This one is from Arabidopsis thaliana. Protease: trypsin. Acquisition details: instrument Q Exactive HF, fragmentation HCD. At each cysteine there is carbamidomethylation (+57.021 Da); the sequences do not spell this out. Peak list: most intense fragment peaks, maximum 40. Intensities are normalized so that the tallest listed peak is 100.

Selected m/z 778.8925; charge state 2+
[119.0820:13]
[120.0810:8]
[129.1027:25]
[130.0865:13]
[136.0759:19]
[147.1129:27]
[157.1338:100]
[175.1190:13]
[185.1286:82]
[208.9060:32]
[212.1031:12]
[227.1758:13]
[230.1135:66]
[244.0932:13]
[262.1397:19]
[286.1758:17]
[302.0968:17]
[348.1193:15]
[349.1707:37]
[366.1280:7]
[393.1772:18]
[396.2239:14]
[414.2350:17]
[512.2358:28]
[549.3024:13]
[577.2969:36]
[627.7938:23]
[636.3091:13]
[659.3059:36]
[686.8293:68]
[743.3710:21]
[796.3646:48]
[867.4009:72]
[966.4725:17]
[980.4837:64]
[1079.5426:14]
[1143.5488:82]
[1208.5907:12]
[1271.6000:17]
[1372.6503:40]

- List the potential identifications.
  AITQYIAHFYSDK
Assignment confidence: 99%

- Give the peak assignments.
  [(120.0810, "F immonium"), (129.1027, "y1-H2O"), (130.0865, "y1-NH3"), (136.0759, "Y immonium"), (147.1129, "y1"), (157.1338, "a2"), (185.1286, "b2"), (212.1031, "int(TQ-H2O)"), (230.1135, "int(TQ)"), (262.1397, "y2"), (286.1758, "b3"), (348.1193, "int(YSD-H2O)"), (349.1707, "y3"), (366.1280, "int(YSD)"), (393.1772, "int(TQY)"), (396.2239, "b4-H2O"), (414.2350, "b4"), (512.2358, "y4"), (549.3024, "a5"), (577.2969, "b5"), (627.7938, "y10-NH3²⁺"), (636.3091, "y10²⁺"), (659.3059, "y5"), (686.8293, "y11²⁺"), (743.3710, "y12²⁺"), (796.3646, "y6"), (867.4009, "y7"), (980.4837, "y8"), (1143.5488, "y9"), (1271.6000, "y10"), (1372.6503, "y11")]

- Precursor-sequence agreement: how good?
  The expected m/z is 778.8908, making the error +2.2 ppm.

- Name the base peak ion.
  m/z 157.1338 represents a2, namely the first 2 residues (AI), charge 1+, minus CO.